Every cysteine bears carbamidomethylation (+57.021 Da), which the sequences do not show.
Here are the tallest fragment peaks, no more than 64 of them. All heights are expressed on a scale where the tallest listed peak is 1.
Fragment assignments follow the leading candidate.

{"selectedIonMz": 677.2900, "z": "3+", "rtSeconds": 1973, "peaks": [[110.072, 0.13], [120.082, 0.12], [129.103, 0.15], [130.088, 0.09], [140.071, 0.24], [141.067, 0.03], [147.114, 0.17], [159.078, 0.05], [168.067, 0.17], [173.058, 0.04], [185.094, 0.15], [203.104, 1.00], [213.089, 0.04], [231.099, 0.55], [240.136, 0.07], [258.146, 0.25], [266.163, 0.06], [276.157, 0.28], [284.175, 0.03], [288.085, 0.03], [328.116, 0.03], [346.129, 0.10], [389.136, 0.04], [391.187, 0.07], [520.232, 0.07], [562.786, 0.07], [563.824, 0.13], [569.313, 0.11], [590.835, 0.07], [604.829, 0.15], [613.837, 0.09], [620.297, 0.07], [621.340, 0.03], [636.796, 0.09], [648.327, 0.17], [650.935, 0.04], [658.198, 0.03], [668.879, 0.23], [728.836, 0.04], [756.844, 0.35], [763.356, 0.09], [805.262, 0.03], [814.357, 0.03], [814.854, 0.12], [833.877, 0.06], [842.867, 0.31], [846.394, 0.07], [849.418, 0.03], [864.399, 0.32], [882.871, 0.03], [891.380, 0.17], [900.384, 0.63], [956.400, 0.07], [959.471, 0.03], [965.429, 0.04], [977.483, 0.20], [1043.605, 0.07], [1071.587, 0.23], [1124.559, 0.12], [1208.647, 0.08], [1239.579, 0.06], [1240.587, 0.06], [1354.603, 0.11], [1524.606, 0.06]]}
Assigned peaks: 147.114 y1 +K | 276.157 y2 +E | 391.187 y3 +D | 520.232 y4 +E | 648.327 y5 +K | 763.356 y6 +D | 864.399 y7 +T | 977.483 y8 +L | 1124.559 y9 +F | 562.786 y9^2+ | 1239.579 y10 +D | 620.297 y10^2+ | 1354.603 y11 +D | 756.844 y13^2+ +GT | 814.357 y14^2+ +D | 842.867 y15^2+ +G | 900.384 y16^2+ +D | 231.099 b2 +TE | 346.129 b3 +D | 129.103 y1-18 | 130.088 y1-17 | 258.146 y2-18 | 846.394 y7-18 | 959.471 y8-18 | 833.877 y15-18^2+ | 891.380 y16-18^2+ | 956.400 y17-17^2+ | 213.089 b2-18 | 328.116 b3-18 | 203.104 a2 | 141.067 GT-18 internal | 159.078 GT internal | 173.058 DG internal | 288.085 DGD internal | 389.136 DGTD internal | 120.082 Imm-F | 1240.587 y10 13C
Rank 1: TEDGDGTDDFLTDKEDEK
Certainty: confident, 99%
Competing matches: n/a
Formula: C82H124N20O40 | Error: +9.7 ppm | Share of listed intensity explained: 71% | Bonds covered: 15 of 17 | Organism: Homo sapiens | Neutral mass: 2028.848 Da | Stretches of unproven order: T1-E2, G6-T7

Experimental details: Species of origin: Homo sapiens. Fragmentation by HCD.